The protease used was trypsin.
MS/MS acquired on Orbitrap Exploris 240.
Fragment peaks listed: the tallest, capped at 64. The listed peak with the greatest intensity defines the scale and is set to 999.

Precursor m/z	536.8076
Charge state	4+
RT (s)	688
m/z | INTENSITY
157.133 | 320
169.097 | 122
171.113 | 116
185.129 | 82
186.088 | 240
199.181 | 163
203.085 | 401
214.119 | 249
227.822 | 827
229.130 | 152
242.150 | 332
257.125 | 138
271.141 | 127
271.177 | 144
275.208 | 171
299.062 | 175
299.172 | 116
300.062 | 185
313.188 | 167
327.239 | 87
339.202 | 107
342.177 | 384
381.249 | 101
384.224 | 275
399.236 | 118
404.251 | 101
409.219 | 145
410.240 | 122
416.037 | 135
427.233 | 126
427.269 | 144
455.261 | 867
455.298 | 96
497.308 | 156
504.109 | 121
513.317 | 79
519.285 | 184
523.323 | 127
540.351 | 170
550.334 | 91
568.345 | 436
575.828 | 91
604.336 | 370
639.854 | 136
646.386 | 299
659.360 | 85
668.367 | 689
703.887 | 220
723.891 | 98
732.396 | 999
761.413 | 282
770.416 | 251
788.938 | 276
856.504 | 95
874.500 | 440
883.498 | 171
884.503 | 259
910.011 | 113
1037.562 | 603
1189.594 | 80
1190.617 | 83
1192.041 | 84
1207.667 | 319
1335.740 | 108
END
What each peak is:
y2	275.21
y3	404.25
y5	646.39
y6	761.41
y7	874.50
y8	1037.56
y8^2	519.29
y9^2	575.83
y10	1207.67
y10^2	604.34
y11^2	639.85
y12^2	668.37
y13^2	703.89
y14^2	732.40
y15^2	788.94
b3	214.12
b5	384.22
b6	455.26
b7	568.35
y12-H2O^2	659.36
b7-H2O	550.33
a6	427.27
a7	540.35
int(AI-CO)	157.13
int(IG)	171.11
int(AI)	185.13
int(GAG)	186.09
int(AIG)	242.15
int(GAGA)	257.13
int(LGAG)	299.17
int(AAIG)	313.19
Hits:
1. AAAIGALLGAGAGLYLDNKEKK (prob. 99%)
Precursor error: +0.6 ppm | Explained intensity: 62% | Bonds covered: 16 of 21 | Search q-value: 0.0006 | Observed mass: 2143.201 Da